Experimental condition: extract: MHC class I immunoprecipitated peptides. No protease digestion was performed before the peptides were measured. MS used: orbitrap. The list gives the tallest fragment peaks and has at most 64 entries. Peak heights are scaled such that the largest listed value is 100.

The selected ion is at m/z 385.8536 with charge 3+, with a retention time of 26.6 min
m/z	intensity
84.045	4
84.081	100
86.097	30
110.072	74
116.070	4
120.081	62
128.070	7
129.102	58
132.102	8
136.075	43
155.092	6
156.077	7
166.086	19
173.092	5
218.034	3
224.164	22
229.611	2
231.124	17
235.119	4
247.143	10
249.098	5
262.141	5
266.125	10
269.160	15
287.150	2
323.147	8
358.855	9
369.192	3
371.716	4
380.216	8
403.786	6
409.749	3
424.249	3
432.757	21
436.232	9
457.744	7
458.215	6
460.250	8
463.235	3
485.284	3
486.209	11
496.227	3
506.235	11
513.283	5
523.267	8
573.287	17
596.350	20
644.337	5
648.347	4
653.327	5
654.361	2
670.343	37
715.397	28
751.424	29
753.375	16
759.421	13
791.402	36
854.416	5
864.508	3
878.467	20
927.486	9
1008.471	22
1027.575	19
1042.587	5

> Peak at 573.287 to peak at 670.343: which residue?
The spacing of 97.056 matches proline (P), whose residue mass is 97.053.

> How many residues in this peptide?
Its length is 9 residues.

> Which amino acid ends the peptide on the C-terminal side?
Phenylalanine (F)

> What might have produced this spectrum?
HQGYPHRNF, 99%

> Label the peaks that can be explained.
immonium Q-NH3 = 84.05; immonium H = 110.07; immonium F = 120.08; immonium Y = 136.08; y1 = 166.09; b2-NH3 = 249.10; b2 = 266.13; y4^2+ = 287.15; b3 = 323.15; y3 = 436.23; a4 = 458.22; b4 = 486.21; y4 = 573.29; y5 = 670.34

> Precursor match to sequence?
Calculation gives m/z 385.8529, hence an error of +1.7 ppm.

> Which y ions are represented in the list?
y1, y3, y4 and y5.

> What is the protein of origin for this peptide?
S-adenosylmethionine decarboxylase proenzyme (AMD1, P17707), residues 122 to 130.

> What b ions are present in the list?
b2, b3 and b4.